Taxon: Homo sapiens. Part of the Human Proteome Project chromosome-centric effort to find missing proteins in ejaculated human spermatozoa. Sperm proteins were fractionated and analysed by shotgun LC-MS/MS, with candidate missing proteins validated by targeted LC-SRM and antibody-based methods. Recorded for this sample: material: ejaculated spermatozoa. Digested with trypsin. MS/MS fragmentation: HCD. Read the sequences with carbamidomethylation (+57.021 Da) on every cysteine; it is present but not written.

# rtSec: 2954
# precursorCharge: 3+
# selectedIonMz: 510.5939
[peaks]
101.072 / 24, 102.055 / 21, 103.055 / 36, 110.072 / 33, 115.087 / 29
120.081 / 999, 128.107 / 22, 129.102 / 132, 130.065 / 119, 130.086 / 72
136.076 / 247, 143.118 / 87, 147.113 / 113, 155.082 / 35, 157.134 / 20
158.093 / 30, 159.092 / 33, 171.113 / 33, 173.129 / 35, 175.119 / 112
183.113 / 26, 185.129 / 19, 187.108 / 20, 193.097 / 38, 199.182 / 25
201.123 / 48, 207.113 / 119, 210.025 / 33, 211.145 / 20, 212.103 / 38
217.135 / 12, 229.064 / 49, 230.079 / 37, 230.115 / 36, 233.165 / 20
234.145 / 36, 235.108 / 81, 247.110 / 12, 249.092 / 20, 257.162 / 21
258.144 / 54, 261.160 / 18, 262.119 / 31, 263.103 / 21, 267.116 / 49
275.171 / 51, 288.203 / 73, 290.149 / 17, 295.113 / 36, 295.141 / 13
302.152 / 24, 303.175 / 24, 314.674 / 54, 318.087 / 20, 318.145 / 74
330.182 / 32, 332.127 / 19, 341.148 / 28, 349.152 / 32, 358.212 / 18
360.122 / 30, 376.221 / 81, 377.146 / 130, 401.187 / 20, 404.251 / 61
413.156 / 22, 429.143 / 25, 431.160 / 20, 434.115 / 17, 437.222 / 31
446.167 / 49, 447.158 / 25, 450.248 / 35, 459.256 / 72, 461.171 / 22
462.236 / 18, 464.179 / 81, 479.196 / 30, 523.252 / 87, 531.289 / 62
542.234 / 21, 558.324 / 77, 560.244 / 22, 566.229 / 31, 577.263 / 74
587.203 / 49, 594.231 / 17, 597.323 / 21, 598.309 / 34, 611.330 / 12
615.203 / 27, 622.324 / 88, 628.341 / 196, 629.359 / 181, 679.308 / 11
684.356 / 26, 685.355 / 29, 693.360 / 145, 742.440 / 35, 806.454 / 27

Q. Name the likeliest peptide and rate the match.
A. ISFNDFLAVM(ox)TQK (secure)

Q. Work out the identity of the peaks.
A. 120.08: Imm-F; 629.36: y6-64; 693.36: y6; 129.10: y1-18; 377.15: FND internal; 147.11: y1; 622.32: y5; 523.25: y4; 376.22: y3; 464.18: SFND internal; 558.32: y5-64; 577.26: b5; 130.09: y1-17; 459.26: y4-64; 258.14: y2-17; 275.17: y2; 201.12: b2; 173.13: a2; 349.15: SFN internal; 330.18: b3-18; 183.11: b2-18; 101.07: Imm-Q; 257.16: y2-18; 358.21: y3-18; 462.24: b4

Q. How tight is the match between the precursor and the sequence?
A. The m/z should be 510.5938 in theory, so the error is +0.2 ppm.